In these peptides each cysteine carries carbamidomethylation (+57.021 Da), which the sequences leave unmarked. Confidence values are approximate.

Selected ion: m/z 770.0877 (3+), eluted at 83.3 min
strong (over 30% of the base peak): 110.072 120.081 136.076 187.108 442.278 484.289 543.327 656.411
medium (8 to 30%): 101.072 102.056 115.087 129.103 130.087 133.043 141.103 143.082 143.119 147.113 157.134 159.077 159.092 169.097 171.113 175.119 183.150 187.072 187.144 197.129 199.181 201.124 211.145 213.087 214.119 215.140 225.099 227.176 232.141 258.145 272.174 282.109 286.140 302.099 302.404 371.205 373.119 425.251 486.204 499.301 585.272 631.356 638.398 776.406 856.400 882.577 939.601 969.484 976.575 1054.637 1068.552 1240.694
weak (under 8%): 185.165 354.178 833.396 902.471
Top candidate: K(+114.04)QLPDCIVGEDGLILTPLGR
Probability: 90%
Next best: none in contention
Formula: C100H170N28O32S; Theoretical neutral mass: 2307.2257 Da; Precursor mass error: +6.8 ppm; Matched intensity: 48%; Cleavages seen: 13 of 19; Residues the ladder does not order: K1-Q2, P4-C6, G9-E10, P17-L18
Ion assignments:
101.072,immonium Q
102.056,immonium E
133.043,immonium C(cam)
175.119,y1
232.141,y2
286.140,internal VGE
302.099,internal GED
354.178,b2-17
371.205,b2
373.119,internal PDC
425.251,y4-17
442.278,y4
484.289,b3
486.204,internal LPDC
543.327,y5
585.272,internal PDCIV
638.398,y6-18
656.411,y6
856.400,b6
882.577,y8
939.601,y9
969.484,b7
1054.637,y10
1068.552,b8
1240.694,y12

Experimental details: The sample was taken from Homo sapiens. Conditions of this sample: strain: U2OS; material: cells; treatment: MG132 (proteasome inhibitor); dose: 10 µM; time: 4 h; medium: DMEM with 10% fetal bovine serum; extract: diGly (K-ε-GG) antibody enrichment; fraction: pool P1. Proteins were digested with trypsin. Mass spectrometer: Q Exactive. Fragmentation method: HCD.